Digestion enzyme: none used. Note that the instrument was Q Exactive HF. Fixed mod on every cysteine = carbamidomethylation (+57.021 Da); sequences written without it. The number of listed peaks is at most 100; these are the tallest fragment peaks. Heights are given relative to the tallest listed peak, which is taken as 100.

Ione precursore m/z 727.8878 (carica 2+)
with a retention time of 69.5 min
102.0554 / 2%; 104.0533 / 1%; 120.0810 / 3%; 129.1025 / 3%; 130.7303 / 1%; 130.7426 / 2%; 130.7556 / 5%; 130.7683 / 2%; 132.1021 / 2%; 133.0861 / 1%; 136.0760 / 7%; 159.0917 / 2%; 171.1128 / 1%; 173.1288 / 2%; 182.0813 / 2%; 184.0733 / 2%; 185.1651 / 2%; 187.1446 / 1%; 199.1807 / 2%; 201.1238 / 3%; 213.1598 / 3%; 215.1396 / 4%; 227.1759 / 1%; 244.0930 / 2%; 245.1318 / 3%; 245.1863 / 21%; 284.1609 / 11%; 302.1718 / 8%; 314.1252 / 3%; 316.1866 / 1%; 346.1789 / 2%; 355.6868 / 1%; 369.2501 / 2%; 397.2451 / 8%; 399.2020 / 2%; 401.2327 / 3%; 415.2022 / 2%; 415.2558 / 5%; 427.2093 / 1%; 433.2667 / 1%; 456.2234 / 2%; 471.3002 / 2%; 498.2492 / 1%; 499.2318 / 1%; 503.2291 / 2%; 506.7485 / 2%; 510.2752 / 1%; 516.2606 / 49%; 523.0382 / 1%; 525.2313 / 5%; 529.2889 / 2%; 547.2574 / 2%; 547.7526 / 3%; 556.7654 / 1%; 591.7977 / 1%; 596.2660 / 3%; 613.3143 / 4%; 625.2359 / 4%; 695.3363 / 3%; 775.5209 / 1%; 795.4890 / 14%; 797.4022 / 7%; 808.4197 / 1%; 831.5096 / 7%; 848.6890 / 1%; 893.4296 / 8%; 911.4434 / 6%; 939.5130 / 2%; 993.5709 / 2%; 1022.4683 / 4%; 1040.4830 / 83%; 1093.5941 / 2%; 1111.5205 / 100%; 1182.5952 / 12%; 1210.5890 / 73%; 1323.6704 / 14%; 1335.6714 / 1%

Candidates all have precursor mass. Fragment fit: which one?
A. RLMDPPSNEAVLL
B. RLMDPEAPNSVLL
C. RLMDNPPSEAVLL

It's A: RLMDPPSNEAVLL.

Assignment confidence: very strong, 99%
Fragment assignments: 1111.5205 [b10]; 1040.4830 [b9]; 1210.5890 [b11]; 516.2606 [b4]; 245.1863 [y2]; 1323.6704 [b12]; 1182.5952 [a11]; 893.4296 [b8-18]; 797.4022 [b7]; 911.4434 [b8]; 525.2313 [PPSNE internal]; 613.3143 [b5]; 1022.4683 [b9-18]; 401.2327 [b3]; 547.7526 [b10-17(2+)]; 596.2660 [PPSNEA internal]; 213.1598 [VL internal]; 245.1318 [LM internal]; 939.5130 [y9]; 244.0930 [NE internal]; 456.2234 [b8(2+)]; 102.0554 [immonium E]; 185.1651 [VL-28 internal]; 547.2574 [b10-18(2+)]; 399.2020 [b7(2+)]; 132.1021 [y1]; 104.0533 [immonium M]; 355.6868 [b6(2+)]; 171.1128 [AV internal]; 499.2318 [b4-17]; 227.1759 [y2-18]; 498.2492 [b4-18]